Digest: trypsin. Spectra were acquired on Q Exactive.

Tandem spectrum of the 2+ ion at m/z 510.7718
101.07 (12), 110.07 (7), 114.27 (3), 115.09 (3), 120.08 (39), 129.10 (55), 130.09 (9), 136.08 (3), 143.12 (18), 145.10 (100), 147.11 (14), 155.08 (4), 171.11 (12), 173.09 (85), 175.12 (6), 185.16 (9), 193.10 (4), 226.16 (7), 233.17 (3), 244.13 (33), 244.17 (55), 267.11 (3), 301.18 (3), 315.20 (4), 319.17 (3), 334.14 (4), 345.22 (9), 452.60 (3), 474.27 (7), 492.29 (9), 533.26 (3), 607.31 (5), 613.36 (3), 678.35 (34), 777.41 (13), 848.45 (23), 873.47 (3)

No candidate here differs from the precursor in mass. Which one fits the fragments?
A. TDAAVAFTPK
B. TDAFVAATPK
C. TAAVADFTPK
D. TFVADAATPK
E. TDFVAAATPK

(C)
A count of matched b and y ions gives 4 for A, 3 for B, 10 for C, 3 for D and 3 for E.

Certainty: almost certain
Peak assignments: {"F immonium": 120.08, "y1-H2O": 129.10, "y1-NH3": 130.09, "internal AV-CO": 143.12, "a2": 145.10, "y1": 147.11, "b2-H2O": 155.08, "internal AV": 171.11, "b2": 173.09, "y2-H2O": 226.16, "b3": 244.13, "y2": 244.17, "internal ADF": 334.14, "y3": 345.22, "y4-H2O": 474.27, "y4": 492.29, "y5": 607.31, "y6": 678.35, "y7": 777.41, "y8": 848.45}